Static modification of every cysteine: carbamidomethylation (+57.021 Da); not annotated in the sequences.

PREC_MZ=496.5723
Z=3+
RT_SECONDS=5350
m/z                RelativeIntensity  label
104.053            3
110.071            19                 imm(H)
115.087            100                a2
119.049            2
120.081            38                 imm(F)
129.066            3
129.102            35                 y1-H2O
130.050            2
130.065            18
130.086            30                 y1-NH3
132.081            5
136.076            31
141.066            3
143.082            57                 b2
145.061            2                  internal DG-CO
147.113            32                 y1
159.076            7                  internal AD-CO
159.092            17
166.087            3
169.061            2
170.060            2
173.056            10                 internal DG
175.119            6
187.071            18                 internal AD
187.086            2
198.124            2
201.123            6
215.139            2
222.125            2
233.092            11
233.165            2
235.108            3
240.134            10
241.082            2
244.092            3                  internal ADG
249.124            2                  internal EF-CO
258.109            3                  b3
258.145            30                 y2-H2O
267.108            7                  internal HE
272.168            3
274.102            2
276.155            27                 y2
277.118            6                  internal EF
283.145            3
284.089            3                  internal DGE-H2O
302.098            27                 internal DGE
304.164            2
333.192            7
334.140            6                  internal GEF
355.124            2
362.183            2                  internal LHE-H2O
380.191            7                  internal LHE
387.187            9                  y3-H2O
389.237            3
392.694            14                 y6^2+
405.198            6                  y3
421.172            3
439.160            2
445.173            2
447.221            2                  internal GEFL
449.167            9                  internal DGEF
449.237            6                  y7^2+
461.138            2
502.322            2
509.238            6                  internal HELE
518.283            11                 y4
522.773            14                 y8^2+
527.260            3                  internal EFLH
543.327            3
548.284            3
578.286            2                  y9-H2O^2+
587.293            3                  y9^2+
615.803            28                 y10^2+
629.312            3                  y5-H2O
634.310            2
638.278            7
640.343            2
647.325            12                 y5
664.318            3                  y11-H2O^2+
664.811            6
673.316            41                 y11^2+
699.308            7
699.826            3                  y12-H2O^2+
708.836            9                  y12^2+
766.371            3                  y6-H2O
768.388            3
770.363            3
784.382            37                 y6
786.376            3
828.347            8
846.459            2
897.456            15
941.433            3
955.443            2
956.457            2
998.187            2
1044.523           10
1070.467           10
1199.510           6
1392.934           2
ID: AADGEFLHELEEK [very strong, 99%]
Precursor error: +0.7 ppm
Matched intensity: 72%
Cleavages seen: 12 of 12
Taxon: Homo sapiens
Residues whose order the peaks leave open: none

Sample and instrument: The sample originates from Homo sapiens. Frag. method: HCD.